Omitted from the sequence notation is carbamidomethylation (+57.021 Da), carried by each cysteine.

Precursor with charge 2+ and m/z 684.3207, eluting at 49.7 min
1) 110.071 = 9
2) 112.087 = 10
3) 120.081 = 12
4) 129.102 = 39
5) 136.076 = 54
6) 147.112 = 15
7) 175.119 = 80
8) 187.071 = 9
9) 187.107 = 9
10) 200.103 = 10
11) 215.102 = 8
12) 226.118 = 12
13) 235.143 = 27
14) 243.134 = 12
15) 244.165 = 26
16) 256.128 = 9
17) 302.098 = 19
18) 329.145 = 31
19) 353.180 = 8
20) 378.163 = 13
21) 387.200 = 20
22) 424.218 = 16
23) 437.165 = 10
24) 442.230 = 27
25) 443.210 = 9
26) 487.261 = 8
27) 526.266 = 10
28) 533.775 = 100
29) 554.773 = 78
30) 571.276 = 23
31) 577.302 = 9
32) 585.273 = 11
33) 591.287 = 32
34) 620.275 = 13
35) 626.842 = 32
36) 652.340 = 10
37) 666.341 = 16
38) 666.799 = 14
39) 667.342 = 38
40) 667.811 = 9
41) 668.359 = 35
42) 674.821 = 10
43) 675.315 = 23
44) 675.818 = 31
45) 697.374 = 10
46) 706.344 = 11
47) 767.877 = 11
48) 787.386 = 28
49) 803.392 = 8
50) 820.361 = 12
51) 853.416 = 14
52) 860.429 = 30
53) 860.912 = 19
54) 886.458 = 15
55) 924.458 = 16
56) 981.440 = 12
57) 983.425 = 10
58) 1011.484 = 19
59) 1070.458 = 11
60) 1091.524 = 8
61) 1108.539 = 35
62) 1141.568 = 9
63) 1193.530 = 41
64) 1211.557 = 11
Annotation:
175.119 → y1+ +R
387.200 → y3+ +PD
533.775 → y8++
591.287 → y9++ +D
187.071 → b2+ +GE
302.098 → b3+ +D
981.440 → b8+
1193.530 → b10+ +PD
787.386 → y6-NH3+
886.458 → y7-NH3+
675.315 → prec-H2O++
378.163 → int. DYV
112.087 → Imm-R-NH3
120.081 → Imm-F
136.076 → Imm-Y
675.818 → prec-H2O++ M+1
Top candidate: GEDYVNFRPDR
Probability correct: 0.90
Next best: none close
Modifications: none | Molecular formula: C59H86N18O20 | Precursor error: +0.2 ppm | Intensity explained: 37% | Cleavages seen: 4 of 10 | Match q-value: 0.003

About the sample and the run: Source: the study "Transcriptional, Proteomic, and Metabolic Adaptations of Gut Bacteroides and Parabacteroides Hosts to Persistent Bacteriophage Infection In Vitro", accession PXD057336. The protease used was trypsin. Note that the data were acquired on Orbitrap Exploris 480 with HCD fragmentation.